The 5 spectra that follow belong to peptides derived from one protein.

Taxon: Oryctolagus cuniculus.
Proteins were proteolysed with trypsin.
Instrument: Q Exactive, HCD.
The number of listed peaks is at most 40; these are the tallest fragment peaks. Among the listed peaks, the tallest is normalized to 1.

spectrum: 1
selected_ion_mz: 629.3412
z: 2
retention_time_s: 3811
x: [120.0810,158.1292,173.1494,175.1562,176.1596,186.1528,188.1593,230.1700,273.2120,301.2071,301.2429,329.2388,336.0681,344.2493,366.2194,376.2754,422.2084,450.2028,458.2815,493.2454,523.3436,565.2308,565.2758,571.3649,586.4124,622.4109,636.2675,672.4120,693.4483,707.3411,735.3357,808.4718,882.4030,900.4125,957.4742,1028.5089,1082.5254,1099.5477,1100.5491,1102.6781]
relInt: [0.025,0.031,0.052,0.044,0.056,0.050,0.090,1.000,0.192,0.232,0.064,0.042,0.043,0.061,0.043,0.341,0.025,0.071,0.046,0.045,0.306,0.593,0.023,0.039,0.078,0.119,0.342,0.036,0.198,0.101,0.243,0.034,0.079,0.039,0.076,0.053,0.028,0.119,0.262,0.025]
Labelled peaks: y1 (376.28) | y2 (523.34) | y3 (622.41) | y4 (693.45) | y5 (808.47) | y6 (957.47) | b1 (301.21) | b2 (450.20) | b3 (565.23) | b4 (636.27) | b5 (735.34) | b6 (882.40) | a1 (273.21) | a2 (422.21) | a5 (707.34) | int. C[Methylthio]DA (336.07) | immonium F (120.08) | tag ion (230.17)
Top hit: [TMT6plex]-AC[Methylthio]DAVFK[TMT6plex]
Match confidence: 99%

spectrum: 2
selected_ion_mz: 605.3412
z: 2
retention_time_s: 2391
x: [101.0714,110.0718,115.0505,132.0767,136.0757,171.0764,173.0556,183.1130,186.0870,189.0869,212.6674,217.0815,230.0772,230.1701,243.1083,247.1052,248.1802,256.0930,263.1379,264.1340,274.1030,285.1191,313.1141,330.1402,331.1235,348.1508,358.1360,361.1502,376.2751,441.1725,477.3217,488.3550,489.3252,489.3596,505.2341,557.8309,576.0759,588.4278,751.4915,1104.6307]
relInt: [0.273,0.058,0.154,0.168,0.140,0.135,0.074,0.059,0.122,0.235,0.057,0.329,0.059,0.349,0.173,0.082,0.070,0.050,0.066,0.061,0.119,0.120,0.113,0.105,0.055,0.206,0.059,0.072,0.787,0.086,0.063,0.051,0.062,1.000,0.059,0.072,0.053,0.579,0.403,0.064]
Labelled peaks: y1 (376.28) | y2 (489.36) | y3 (588.43) | y4 (751.49) | b2 (217.08) | b3 (274.10) | b4 (331.12) | b3-H2O (256.09) | b4-H2O (313.11) | b5-H2O (441.17) | a2 (189.09) | int. GG (115.05) | int. DG (173.06) | int. GQ (186.09) | int. DGG (230.08) | int. GGQ (243.11) | int. YV (263.14) | int. DGGQ (358.14) | immonium Q (101.07) | immonium Y (136.08) | tag ion (230.17)
Top hit: TDGGQYVLK[TMT6plex]
Match confidence: 99%

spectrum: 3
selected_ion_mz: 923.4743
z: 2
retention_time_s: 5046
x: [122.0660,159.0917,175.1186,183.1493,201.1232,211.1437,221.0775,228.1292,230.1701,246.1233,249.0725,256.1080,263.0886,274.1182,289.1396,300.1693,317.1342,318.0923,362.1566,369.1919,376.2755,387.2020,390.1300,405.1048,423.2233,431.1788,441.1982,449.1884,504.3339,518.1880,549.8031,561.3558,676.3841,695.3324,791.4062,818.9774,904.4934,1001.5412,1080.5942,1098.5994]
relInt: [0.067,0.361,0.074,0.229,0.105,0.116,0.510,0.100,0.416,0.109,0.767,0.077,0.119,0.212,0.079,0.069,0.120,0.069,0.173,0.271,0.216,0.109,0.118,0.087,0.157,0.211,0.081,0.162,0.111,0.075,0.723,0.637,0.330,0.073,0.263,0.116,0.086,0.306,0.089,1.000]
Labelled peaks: y1 (376.28) | y3 (504.33) | y4 (561.36) | y5 (676.38) | y6 (791.41) | y7 (904.49) | y8 (1001.54) | y9 (1098.60) | y9++ (549.80) | b2 (249.07) | b3 (362.16) | b4 (449.19) | y9-H2O (1080.59) | b4-H2O (431.18) | a2 (221.08) | int. LP-CO (183.15) | int. LS (201.12) | int. LP (211.14) | int. SW-CO (246.12) | int. SW-H2O (256.11) | int. SW (274.12) | int. WL (300.17) | int. LSW-H2O (369.19) | int. LSW (387.20) | int. PPLD (423.22) | int. PLDD (441.20) | immonium W (159.09) | tag ion (230.17)
Top hit: C[Methylthio]VLSWLPPLDDGGAK[TMT6plex]
Match confidence: 99%

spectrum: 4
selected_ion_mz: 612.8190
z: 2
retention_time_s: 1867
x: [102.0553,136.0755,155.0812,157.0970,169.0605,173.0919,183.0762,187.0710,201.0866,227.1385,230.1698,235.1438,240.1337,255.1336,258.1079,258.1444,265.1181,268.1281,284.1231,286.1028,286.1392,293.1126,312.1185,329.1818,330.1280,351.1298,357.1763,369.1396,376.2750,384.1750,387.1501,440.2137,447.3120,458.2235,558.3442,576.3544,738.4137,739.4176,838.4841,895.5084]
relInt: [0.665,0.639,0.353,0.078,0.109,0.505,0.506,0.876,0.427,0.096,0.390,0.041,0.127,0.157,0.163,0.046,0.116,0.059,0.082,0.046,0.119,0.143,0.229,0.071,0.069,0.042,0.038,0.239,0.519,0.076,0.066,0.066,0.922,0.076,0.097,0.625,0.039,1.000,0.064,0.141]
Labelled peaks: y1 (376.28) | y2 (447.31) | y3 (576.35) | y4 (739.42) | y5 (838.48) | y6 (895.51) | b2 (201.09) | b3 (330.13) | b4 (387.15) | y3-H2O (558.34) | b2-H2O (183.08) | b3-H2O (312.12) | b4-H2O (369.14) | a1 (102.06) | a2 (173.09) | int. GV (157.10) | int. EG-H2O (169.06) | int. EG (187.07) | int. AEG (258.11) | int. YE-CO (265.12) | int. EGV-H2O (268.13) | int. EGV (286.14) | int. YE (293.11) | int. AEGV (357.18) | immonium Y (136.08) | tag ion (230.17)
Top hit: EAEGVYEAK[TMT6plex]
Match confidence: 99%

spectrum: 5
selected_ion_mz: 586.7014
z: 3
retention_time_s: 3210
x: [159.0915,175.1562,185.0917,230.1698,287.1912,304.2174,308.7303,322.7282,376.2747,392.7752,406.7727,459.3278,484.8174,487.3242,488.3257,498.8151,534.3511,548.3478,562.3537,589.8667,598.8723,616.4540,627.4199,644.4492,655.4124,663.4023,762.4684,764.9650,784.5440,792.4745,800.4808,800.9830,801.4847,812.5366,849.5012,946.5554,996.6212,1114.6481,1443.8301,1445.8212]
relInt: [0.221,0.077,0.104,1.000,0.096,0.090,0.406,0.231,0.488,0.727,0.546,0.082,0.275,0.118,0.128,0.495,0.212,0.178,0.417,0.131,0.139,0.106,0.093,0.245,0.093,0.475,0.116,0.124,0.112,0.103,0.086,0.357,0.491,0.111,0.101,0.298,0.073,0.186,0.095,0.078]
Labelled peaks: y1 (376.27) | y2 (562.35) | y3 (663.40) | y4 (762.47) | y5 (849.50) | y6 (946.56) | y8 (1114.65) | b1 (287.19) | b2 (644.45) | b2++ (322.73) | b4 (812.54) | b4++ (406.77) | b6 (996.62) | b6++ (498.82) | b7++ (548.35) | b8++ (598.87) | b2-NH3 (627.42) | b8-H2O++ (589.87) | a2 (616.45) | a4 (784.54) | int. PS (185.09) | immonium W (159.09) | tag ion (230.17)
Top hit: [TMT6plex]-GK[TMT6plex]PAPSVTWK[TMT6plex]
Match confidence: 99%

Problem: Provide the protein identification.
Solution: Titin (Q28733).